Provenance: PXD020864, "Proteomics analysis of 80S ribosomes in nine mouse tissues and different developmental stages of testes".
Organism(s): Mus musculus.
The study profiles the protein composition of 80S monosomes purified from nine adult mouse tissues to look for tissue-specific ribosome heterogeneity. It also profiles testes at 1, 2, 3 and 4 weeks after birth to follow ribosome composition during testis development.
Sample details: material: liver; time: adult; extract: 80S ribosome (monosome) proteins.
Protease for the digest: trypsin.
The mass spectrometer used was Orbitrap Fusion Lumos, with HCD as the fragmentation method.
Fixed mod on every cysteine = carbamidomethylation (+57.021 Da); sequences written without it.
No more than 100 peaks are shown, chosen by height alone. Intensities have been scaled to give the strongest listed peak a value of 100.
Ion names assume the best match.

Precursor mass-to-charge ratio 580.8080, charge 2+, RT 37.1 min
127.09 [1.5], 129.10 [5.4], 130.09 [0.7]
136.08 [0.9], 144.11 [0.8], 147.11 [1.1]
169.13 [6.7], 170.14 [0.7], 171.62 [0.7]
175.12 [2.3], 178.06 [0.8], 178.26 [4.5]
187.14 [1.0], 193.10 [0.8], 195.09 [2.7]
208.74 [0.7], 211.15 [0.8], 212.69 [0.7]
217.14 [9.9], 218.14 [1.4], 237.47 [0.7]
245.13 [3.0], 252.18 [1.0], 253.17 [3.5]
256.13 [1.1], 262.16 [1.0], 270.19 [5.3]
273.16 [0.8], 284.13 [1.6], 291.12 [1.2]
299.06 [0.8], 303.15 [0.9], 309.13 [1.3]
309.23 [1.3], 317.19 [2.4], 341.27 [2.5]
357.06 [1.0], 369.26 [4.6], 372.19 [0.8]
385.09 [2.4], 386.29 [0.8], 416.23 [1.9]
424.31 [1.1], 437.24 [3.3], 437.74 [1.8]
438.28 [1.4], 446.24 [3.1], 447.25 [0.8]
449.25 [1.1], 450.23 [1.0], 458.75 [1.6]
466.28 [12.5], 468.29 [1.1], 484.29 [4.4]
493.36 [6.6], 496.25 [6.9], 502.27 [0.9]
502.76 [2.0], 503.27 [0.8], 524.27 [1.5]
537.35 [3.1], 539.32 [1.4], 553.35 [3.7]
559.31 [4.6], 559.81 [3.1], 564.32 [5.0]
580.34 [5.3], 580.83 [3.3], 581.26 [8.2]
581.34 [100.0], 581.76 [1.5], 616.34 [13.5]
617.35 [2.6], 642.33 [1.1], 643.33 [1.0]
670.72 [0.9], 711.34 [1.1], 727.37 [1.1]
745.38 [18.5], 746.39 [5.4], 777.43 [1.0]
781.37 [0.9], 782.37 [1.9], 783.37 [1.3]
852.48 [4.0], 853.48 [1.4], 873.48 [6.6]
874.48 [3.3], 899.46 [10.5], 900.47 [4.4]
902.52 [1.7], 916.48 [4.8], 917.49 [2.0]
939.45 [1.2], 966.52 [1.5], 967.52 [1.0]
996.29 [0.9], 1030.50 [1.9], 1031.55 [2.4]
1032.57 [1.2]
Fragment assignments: 175.12 = y1; 317.19 = y3; 446.24 = y4; 616.34 = y6; 745.38 = y7; 916.48 = y8; 458.75 = y8^2+; 524.27 = y9^2+; 245.13 = b2; 416.23 = b3; 727.37 = y7-18; 899.46 = y8-17; 450.23 = y8-17^2+; 1030.50 = y9-17; 217.14 = a2; 218.14 = a2 13C; 617.35 = y6 13C; 746.39 = y7 13C; 900.47 = y8-17 13C; 917.49 = y8 13C
Best candidate: LMK[+43.0058]EGLEAAR (good, 90%)
Modified residues: carbamylation on K3; Chemical formula: C48H85N15O16S; Calculated mass: 1159.6019 Da; Precursor mass error: -0.4 ppm; Explained intensity: 25%; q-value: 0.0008; Source protein: Betaine--homocysteine S-methyltransferase 1 (Bhmt, O35490); Location: 230-239; Taxon: Mus musculus; Observed mass: 1159.601 Da; Order not fixed by the main ion series: G5-L6